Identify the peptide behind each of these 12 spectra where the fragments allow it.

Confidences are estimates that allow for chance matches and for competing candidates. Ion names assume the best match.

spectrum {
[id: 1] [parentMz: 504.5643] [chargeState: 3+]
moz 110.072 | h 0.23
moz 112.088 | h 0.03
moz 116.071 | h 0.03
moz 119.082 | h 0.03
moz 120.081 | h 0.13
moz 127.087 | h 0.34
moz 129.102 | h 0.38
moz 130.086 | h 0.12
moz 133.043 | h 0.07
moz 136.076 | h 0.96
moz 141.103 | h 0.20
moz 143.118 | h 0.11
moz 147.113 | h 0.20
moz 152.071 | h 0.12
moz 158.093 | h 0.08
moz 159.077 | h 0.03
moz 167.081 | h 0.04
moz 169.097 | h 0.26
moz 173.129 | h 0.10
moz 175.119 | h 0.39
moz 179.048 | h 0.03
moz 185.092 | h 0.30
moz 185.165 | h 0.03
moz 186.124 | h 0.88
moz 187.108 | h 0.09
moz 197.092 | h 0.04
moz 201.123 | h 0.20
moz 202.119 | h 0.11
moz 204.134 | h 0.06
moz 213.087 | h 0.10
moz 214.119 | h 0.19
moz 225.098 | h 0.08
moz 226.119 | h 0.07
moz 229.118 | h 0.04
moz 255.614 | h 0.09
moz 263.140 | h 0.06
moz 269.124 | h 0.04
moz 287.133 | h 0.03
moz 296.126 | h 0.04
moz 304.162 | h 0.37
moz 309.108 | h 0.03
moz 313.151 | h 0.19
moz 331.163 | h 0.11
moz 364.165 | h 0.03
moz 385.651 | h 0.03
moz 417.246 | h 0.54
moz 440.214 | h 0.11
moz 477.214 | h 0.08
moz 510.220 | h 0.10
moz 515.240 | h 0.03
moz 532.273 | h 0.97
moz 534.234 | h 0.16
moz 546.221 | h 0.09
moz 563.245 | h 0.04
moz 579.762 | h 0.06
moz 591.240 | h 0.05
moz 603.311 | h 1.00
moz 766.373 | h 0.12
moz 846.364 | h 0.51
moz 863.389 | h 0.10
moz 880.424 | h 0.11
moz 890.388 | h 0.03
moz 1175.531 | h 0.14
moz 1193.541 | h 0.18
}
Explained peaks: no ion series assigned
Candidates: no reliable match

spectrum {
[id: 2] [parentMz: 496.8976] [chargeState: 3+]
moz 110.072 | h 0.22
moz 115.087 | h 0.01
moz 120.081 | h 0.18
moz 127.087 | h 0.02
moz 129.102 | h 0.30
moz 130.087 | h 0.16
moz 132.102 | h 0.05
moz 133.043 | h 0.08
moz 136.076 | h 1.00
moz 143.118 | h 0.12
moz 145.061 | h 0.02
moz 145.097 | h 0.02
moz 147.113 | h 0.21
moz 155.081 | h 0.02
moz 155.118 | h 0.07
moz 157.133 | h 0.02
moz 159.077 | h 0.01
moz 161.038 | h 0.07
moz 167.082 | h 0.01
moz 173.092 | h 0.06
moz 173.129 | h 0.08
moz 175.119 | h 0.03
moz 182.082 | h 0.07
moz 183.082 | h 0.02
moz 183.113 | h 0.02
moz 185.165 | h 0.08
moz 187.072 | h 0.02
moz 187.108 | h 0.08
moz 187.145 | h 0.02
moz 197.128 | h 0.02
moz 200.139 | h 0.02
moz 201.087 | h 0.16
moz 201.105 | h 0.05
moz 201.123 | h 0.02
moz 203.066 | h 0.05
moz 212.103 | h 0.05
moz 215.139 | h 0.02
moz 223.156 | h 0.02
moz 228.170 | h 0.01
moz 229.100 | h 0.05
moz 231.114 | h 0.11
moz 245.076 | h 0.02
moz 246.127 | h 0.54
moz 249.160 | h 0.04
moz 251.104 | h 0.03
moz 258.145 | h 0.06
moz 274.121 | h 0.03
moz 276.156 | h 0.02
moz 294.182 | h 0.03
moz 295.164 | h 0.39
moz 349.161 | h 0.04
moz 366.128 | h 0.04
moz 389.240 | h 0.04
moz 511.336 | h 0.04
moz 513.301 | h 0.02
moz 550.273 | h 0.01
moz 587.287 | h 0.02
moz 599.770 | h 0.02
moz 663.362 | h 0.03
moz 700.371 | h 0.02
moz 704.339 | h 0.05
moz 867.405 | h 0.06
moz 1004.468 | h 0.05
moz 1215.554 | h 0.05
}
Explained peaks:
147.113 y1 +K
276.156 y2 +E
389.240 y3 +L
704.339 y6 +AED
867.405 y7 +Y
1004.468 y8 +H
1215.554 y10 +PN
274.121 b2 +C[+57.0215]I
129.102 y1-H2O
130.087 y1-NH3
258.145 y2-H2O
599.770 y10-NH3^2
133.043 a1
246.127 a2
173.092 int(AE-CO)
201.087 int(AE)
212.103 int(PN)
245.076 int(ED)
349.161 int(PNH)
110.072 imm H
136.076 imm Y
Candidates:
  C[+57.0215]IPNHYAEDLEK (prob. 99%)
Modifications: carbamidomethylation on C1; Explained intensity: 61%; Bonds covered: 7 of 11; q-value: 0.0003

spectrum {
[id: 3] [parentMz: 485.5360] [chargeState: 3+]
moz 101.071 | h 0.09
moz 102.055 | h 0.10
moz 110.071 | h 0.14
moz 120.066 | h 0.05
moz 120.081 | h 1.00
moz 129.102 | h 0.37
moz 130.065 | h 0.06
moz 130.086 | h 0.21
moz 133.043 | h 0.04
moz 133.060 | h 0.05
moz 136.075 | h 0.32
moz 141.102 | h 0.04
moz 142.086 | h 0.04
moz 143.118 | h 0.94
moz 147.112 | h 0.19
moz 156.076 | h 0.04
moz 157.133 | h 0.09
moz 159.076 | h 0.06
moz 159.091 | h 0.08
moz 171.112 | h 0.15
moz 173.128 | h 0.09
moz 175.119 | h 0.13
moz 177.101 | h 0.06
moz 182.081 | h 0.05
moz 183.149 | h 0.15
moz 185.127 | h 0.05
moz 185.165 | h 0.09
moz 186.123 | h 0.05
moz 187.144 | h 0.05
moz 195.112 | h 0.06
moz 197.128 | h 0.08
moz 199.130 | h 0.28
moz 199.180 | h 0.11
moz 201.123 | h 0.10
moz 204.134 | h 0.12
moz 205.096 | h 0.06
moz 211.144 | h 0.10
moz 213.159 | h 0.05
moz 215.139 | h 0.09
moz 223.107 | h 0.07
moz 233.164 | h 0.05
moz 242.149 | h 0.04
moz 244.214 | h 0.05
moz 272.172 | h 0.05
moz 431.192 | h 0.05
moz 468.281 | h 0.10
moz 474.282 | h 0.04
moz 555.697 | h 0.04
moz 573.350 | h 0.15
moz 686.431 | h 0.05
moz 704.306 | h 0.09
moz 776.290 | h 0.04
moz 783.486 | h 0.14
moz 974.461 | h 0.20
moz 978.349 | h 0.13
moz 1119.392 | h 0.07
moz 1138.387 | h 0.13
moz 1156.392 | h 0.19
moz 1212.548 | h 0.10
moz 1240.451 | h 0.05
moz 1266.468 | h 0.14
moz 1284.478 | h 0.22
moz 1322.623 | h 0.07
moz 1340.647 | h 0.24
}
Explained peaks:
147.112 y1 +K
204.134 y2 +G
1284.478 y11
171.112 b2 +GI
776.290 b7
978.349 b9 +SD
1138.387 b10 +C[+57.0215]
129.102 y1-H2O
130.086 y1-NH3
186.123 y2-H2O
1266.468 y11-H2O
143.118 a2
177.101 int(FG-CO)
205.096 int(FG)
120.081 imm F
133.043 imm C(cam)
Candidates:
  GIFGFTDSDC[+57.0215]IGK with a calcium ion in place of two protons (+37.947 Da); the site is not settled (prob. 90%)

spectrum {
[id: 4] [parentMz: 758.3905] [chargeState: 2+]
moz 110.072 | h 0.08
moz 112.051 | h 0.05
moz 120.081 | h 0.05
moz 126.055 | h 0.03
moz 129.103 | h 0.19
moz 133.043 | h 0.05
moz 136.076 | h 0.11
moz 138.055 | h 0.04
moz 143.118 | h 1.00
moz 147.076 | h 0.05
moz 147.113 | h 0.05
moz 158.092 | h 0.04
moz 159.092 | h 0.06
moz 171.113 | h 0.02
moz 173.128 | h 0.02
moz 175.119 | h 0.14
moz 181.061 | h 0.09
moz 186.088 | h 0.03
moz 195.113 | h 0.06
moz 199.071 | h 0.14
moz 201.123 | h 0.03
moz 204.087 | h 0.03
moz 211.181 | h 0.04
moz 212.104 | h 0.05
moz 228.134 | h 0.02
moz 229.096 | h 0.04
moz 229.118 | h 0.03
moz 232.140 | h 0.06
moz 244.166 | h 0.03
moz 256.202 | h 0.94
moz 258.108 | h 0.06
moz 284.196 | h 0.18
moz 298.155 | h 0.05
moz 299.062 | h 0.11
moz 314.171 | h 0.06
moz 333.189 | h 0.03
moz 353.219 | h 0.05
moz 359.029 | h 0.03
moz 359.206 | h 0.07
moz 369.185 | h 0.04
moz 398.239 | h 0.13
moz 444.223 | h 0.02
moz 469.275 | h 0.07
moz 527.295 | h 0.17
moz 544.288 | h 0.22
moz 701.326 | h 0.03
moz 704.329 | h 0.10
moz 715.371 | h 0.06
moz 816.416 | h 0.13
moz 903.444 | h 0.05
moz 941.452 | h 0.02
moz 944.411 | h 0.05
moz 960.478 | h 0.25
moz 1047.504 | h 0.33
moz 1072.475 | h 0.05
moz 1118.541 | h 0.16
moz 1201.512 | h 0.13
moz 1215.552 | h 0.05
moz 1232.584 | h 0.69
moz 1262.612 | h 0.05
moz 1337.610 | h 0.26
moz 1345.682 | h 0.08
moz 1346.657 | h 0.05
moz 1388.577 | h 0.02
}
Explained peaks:
175.119 y1 +R
232.140 y2 +G
333.189 y3 +T
960.478 y9
1047.504 y10 +S
1118.541 y11 +A
1345.682 y13 +QV
171.113 b1 +[+57.0215]-L
398.239 b3 +QV
469.275 b4 +A
158.092 y1-NH3
444.223 y4-NH3
143.118 a1
Candidates:
  [+57.0215]-LQVASAEEVAQTGR (prob. 30%)
  [+57.0215]-LQAVSAEEVAQTGR (prob. 10%)
  something else (prob. 60%)
Two adjacent residues could be the other way round.

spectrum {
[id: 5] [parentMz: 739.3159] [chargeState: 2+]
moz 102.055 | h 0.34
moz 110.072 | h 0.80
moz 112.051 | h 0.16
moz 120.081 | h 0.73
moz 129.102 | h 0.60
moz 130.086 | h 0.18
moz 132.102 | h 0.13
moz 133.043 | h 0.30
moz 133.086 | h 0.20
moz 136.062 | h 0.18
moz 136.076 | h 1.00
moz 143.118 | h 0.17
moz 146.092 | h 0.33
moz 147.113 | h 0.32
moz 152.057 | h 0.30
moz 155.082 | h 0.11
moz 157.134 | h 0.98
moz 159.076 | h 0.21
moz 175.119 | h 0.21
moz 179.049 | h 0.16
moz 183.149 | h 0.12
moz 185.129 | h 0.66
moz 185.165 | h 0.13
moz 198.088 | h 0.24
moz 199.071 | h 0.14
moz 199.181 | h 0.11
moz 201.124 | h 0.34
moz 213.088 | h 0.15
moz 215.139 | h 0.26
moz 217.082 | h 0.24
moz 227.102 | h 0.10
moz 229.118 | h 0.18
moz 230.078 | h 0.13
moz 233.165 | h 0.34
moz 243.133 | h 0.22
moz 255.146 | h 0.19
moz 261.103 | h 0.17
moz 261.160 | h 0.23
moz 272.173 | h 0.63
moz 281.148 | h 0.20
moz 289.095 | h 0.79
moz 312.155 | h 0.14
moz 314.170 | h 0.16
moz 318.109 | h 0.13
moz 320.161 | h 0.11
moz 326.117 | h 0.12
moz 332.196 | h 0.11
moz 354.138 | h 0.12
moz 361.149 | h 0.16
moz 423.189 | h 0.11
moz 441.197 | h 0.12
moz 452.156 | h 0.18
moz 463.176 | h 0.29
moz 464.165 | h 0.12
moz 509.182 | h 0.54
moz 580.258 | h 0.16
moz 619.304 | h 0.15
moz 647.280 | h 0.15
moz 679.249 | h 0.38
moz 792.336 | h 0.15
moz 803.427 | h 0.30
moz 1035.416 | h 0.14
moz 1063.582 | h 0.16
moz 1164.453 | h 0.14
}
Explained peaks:
326.117 y2 +C[+57.0215]F
463.176 y3 +H
679.249 y5 +SE
792.336 y6 +I
1035.416 y8 +NE
1164.453 y9 +E
185.129 b2 +AL
314.170 b3 +E
157.134 a2
354.138 int(SEH)
102.055 imm E
110.072 imm H
120.081 imm F
133.043 imm C(cam)
Candidates:
  ALEENEISEHC[+57.0215]F (prob. 90%)
Modifications: carbamidomethylation on C11; Explained intensity: 31%; Bonds covered: 7 of 11; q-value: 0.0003

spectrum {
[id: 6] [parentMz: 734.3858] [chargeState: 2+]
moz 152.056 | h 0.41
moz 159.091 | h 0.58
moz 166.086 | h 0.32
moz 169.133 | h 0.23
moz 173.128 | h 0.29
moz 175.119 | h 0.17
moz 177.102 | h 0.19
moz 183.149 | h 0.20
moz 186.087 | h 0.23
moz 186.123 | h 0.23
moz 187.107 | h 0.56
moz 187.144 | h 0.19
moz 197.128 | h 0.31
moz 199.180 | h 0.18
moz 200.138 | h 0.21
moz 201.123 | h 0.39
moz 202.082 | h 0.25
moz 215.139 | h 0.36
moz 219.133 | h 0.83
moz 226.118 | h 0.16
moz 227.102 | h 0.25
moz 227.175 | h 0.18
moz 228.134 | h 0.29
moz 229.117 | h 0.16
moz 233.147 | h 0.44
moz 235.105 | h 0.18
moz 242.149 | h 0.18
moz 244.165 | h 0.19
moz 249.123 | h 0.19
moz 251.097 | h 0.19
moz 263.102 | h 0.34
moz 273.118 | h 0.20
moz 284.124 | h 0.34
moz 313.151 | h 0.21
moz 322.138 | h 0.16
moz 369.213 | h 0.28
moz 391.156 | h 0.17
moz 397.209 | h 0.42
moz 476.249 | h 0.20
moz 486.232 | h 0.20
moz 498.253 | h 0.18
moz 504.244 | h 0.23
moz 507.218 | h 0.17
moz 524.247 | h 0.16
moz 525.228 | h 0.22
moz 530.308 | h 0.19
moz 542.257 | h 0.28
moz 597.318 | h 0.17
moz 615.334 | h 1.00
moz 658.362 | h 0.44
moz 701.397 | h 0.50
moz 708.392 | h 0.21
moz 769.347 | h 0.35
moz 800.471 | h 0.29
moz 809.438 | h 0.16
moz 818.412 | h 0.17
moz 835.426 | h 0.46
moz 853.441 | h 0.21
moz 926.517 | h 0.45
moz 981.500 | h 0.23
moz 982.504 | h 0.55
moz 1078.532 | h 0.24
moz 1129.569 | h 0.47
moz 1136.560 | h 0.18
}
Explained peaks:
219.133 y2 +TV
615.334 y6
926.517 y9 +PTL
202.082 b2 +NS
542.257 b6
853.441 b9 +PTL
1136.560 b12 +PEG
201.123 y2-H2O
597.318 y6-H2O
524.247 b6-H2O
525.228 b6-NH3
835.426 b9-H2O
284.124 int(PEG)
397.209 int(LPEG)
498.253 int(PEGIT)
Candidates:
  NSSGPVPTLPEGITV (prob. 80%)
  something else (prob. 20%)

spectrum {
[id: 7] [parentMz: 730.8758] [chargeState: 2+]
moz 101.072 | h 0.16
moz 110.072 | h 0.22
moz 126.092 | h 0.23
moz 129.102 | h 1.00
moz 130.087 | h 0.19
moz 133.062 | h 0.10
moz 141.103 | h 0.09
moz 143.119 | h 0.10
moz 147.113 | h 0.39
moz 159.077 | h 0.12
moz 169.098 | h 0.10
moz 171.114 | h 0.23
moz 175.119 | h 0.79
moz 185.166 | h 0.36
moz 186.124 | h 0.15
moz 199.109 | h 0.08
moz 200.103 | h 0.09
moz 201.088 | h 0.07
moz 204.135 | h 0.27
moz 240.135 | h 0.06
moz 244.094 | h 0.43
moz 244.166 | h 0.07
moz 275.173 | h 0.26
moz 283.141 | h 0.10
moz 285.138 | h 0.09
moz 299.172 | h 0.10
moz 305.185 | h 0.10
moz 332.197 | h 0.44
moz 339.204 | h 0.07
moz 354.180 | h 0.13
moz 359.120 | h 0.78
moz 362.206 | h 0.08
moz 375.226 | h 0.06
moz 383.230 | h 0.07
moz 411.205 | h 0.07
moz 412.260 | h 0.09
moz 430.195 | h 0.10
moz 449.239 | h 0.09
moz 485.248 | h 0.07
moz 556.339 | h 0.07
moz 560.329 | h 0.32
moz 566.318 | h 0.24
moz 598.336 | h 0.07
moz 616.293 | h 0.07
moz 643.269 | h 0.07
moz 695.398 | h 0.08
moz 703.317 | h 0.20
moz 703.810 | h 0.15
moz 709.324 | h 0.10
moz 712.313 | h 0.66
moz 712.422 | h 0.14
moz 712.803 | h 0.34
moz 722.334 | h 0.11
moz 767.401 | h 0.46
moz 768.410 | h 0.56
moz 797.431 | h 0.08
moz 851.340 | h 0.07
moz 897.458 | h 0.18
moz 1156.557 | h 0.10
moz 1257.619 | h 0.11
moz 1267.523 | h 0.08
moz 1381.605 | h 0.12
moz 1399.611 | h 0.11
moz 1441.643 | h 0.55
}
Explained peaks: no ion series assigned
Candidates: none found

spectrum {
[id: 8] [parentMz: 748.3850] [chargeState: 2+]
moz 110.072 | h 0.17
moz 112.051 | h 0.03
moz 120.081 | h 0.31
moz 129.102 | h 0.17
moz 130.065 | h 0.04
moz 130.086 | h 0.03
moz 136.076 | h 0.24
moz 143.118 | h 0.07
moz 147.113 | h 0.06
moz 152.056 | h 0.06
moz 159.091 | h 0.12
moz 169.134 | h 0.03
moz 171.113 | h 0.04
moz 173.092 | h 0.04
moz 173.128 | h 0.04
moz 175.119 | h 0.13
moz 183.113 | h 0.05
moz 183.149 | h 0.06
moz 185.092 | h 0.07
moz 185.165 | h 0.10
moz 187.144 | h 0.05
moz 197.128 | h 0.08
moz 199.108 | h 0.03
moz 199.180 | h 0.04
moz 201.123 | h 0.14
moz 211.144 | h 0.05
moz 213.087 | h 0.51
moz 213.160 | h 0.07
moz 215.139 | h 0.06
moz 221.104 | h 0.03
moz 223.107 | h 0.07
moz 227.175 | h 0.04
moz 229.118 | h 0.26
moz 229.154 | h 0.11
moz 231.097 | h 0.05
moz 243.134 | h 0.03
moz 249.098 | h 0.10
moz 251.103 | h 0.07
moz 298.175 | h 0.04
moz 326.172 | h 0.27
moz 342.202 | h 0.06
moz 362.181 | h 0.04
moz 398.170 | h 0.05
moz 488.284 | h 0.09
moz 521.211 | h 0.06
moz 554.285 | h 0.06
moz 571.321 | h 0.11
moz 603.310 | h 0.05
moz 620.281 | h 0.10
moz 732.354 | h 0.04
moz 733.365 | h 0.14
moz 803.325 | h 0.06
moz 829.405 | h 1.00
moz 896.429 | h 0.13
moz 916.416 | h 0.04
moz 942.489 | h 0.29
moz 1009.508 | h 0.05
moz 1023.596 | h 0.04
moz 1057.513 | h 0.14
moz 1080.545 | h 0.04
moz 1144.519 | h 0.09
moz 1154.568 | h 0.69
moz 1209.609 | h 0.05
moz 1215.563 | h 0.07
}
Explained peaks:
175.119 y1 +R
488.284 y4 +ELA
603.310 y5 +D
732.354 y6 +E
829.405 y7 +P
942.489 y8 +L
1057.513 y9 +D
1154.568 y10 +P
229.118 b2 +LD
342.202 b3 +L
554.285 b5 +PD
201.123 a2
326.172 int(DLP)
Candidates:
  LDLPDLPEDELAR (prob. 99%)
Modifications: none; Explained intensity: 43%; Bonds covered: 9 of 12; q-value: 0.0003

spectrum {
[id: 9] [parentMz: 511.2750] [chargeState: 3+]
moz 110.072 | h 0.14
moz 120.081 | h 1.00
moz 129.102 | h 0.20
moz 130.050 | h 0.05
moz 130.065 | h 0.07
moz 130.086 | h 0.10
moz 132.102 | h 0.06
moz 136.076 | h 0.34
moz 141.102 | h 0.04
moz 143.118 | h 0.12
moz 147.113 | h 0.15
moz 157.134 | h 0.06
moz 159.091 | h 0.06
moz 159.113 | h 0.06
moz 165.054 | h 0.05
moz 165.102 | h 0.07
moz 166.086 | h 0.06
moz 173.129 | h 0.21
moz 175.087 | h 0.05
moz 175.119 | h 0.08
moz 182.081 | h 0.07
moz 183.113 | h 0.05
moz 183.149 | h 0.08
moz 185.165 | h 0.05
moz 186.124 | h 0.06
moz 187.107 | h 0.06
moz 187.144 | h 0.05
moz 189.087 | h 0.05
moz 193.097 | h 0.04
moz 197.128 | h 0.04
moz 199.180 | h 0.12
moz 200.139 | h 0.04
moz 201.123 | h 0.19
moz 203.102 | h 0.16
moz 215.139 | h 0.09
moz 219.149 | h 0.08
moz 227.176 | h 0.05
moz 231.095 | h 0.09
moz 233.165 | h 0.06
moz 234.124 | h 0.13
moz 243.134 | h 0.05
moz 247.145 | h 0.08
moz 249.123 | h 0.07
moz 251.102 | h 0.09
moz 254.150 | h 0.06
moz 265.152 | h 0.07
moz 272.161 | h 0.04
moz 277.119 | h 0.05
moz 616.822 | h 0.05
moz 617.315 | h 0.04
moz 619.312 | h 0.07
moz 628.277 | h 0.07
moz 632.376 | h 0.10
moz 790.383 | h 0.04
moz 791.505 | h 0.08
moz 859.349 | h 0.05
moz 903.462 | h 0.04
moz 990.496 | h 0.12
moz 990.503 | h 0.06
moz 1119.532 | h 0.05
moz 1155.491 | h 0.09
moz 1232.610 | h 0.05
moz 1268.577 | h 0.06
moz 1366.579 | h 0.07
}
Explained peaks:
175.119 y1 +R
790.383 y5
903.462 y6 +L
990.503 y7 +S
1119.532 y8 +E
1232.610 y9 +L
616.822 y9^2
187.107 b2 +VS
159.113 a2
159.091 imm W
Candidates:
  VSILESLDKWE[+57.0215]R (prob. 15%)
  VSILESLD[+57.0215]KWER (prob. 15%)
  VSILESLDK[+57.0215]WER (prob. 10%)
  something else (prob. 60%)
Too few site-determining ions to place the modification firmly.

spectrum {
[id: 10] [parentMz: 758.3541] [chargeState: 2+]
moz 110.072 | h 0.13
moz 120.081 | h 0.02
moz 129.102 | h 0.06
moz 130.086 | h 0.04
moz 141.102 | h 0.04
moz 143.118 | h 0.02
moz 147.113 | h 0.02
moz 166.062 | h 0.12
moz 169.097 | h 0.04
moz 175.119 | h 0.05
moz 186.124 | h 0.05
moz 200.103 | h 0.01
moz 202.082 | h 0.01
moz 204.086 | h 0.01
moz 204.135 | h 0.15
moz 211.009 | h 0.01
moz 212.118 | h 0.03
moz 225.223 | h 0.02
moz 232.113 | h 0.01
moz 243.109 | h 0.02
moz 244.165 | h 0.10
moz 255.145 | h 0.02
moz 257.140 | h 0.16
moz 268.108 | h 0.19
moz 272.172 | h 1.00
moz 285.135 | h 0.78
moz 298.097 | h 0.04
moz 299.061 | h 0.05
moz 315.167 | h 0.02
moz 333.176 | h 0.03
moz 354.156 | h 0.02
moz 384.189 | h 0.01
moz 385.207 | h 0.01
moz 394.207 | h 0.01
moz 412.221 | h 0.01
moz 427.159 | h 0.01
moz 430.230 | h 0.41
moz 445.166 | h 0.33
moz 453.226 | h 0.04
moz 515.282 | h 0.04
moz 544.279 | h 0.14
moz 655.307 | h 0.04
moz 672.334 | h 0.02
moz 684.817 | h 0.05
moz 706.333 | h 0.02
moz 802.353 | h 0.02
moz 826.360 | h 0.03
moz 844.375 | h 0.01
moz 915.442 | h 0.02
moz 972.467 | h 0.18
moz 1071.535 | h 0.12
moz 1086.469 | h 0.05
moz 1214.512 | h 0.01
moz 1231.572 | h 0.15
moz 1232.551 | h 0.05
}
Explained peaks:
147.113 y1 +K
333.176 y2 +E[+57.0215]
430.230 y3 +P
544.279 y4 +N
672.334 y5 +Q
915.442 y8 +GSV
972.467 y9 +G
1071.535 y10 +V
1231.572 y11 +C[+57.0215]
684.817 y12^2 +H
285.135 b2 +FH
445.166 b3 +C[+57.0215]
844.375 b8
1086.469 b10 +QN
129.102 y1-H2O
130.086 y1-NH3
315.167 y2-H2O
412.221 y3-H2O
655.307 y5-NH3
427.159 b3-H2O
826.360 b8-H2O
257.140 a2
202.082 int(GGS)
243.109 int(QN)
298.097 int(HC[+57.0215])
110.072 imm H
120.081 imm F
Candidates:
  FHC[+57.0215]VGGSVQNPE[+57.0215]K (prob. 75%)
  something else (prob. 25%)

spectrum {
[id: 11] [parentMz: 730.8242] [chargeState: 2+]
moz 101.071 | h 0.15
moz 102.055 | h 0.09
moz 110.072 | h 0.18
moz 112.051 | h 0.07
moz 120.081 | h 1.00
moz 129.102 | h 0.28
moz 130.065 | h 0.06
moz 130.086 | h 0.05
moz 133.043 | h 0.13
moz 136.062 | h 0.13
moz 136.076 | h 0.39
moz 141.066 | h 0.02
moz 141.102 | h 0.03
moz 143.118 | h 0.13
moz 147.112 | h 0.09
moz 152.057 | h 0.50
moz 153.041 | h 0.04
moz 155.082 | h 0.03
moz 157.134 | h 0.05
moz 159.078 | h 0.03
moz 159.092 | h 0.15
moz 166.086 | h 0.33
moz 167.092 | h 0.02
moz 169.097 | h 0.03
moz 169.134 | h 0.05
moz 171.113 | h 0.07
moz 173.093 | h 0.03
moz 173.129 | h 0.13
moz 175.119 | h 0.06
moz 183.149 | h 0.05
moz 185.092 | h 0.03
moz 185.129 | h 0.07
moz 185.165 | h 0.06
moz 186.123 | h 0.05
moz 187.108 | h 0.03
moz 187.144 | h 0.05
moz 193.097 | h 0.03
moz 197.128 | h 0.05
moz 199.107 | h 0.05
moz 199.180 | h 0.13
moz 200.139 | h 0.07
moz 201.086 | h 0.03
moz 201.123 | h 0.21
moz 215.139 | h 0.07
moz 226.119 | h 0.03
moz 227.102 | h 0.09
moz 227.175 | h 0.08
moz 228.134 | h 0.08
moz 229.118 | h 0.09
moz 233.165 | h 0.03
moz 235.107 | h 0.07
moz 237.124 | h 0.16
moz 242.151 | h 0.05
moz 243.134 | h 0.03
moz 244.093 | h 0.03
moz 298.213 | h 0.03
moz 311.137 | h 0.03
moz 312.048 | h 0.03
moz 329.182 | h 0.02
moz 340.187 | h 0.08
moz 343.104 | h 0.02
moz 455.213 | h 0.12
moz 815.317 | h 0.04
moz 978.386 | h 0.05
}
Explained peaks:
166.086 y1 +F
237.124 y2 +A
201.086 b2 +EA
815.317 b7
978.386 b8 +Y
343.104 b3-H2O
102.055 a1
173.093 a2
340.187 int(PEL)
455.213 int(PELD)
120.081 imm F
133.043 imm C(cam)
136.076 imm Y
Candidates:
  EAC[+57.0215]PELDYFVAF (prob. 55%)
  something else (prob. 45%)

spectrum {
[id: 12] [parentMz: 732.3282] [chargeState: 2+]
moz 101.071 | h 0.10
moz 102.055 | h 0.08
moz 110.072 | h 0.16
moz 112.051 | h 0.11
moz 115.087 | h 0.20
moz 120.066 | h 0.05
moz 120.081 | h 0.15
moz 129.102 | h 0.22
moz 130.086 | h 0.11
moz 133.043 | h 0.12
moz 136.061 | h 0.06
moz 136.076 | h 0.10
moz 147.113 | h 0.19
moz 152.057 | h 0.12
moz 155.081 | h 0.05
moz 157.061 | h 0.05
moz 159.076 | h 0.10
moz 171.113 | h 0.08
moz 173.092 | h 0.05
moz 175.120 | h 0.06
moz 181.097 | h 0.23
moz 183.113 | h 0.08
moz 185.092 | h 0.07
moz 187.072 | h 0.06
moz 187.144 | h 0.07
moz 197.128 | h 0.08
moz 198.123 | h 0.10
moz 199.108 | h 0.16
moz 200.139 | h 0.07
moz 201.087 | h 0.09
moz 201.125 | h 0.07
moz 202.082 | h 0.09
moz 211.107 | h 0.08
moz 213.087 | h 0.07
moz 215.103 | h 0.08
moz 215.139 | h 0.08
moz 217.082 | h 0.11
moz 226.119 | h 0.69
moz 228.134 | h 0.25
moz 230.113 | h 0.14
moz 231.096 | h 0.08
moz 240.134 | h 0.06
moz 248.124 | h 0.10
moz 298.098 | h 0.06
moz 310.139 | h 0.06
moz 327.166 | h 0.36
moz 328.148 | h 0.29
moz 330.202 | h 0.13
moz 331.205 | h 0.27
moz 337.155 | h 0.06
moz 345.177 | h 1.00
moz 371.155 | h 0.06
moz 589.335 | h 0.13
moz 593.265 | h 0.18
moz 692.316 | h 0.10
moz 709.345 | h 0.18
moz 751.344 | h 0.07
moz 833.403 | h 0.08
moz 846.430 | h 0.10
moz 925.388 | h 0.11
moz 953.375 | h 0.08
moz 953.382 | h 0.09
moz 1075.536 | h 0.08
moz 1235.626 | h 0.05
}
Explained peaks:
120.066 y1 +T
248.124 y2 +Q
345.177 y3 +P
215.103 b2 +VD
102.055 y1-H2O
230.113 y2-H2O
231.096 y2-NH3
327.166 y3-H2O
328.148 y3-NH3
101.071 imm Q
Candidates:
  VDNSSLTGESEPQT (prob. 75%)
  something else (prob. 25%)

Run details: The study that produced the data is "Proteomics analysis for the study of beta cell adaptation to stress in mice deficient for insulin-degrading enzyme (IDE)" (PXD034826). The sample was obtained from Mus musculus. The study asks how deficiency of insulin-degrading enzyme (IDE) affects protein homeostasis and the unfolded protein response in pancreatic beta cells. Islets from three IDE knockout and three wild-type non-obese diabetic (NOD) mice were compared by label-free proteomics, each sample injected three times. Peptides were produced with trypsin as the protease. Tandem mass spectra were obtained on timsTOF. These are deconvoluted peaks, so an ion of higher charge, the precursor included, can appear at its 1+ m/z.